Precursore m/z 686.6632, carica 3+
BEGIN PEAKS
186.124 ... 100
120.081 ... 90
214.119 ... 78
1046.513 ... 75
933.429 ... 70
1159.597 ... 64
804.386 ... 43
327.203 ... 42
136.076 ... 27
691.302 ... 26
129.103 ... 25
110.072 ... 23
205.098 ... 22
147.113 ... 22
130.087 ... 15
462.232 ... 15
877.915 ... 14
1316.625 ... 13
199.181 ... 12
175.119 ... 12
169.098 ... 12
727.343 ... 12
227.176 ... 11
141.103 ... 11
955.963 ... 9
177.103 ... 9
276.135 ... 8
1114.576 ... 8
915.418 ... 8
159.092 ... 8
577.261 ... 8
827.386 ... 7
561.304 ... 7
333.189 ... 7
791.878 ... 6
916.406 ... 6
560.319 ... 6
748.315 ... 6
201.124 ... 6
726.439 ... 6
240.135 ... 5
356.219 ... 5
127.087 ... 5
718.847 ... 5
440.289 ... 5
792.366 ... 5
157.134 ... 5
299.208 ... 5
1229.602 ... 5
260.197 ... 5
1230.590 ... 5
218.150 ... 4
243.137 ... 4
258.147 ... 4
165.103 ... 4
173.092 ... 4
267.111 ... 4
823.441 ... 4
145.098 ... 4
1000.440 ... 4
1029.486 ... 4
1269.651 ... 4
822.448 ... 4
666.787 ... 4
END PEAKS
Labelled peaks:
147.113  y1 +K
260.197  y2 +I
726.439  y5 +RFY
1114.576  y8 +SWD
1229.602  y9 +D
1316.625  y10 +S
727.343  y11^2+ +H
791.878  y12^2+ +E
827.386  y13^2+ +A
877.915  y14^2+ +T
955.963  y16^2+ +GV
205.098  b2 +FG
666.787  b12^2+
129.103  y1-18
130.087  y1-17
823.441  y6-18
718.847  y11-17^2+
177.103  a2
240.135  internal GVT-18
258.147  internal GVT
110.072  Imm-H
120.081  Imm-F
136.076  Imm-Y
159.092  Imm-W
Candidate sequences:
1) FGVTAEHSDSWDRFYIK, 0.99
PTMs: none; Formula: C95H132N24O28; Calculated mass: 2056.9643 Da; Share of listed intensity explained: 33%; Bonds covered: 12 of 16; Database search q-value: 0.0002
Apparently also in the isolation window: NVLLEINDEASR (2+), giving y1 175.119, b2 214.119, b3 327.203, y3 333.189, b4 440.289, y4 462.232, y5 577.261, y6 691.302, y7 804.386, y8 933.429, y9 1046.513, y10 1159.597

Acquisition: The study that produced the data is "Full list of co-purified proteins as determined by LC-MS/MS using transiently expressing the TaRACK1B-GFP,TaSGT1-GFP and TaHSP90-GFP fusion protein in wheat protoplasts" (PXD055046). Organism(s): Triticum aestivum. Conditions of this sample: material: protoplasts; genotype: transient expression of TaSGT1-GFP; treatment: bait TaSGT1-GFP; time: 16 h after transfection; extract: immunoprecipitation eluate. Enzyme: trypsin. Fragmented using HCD.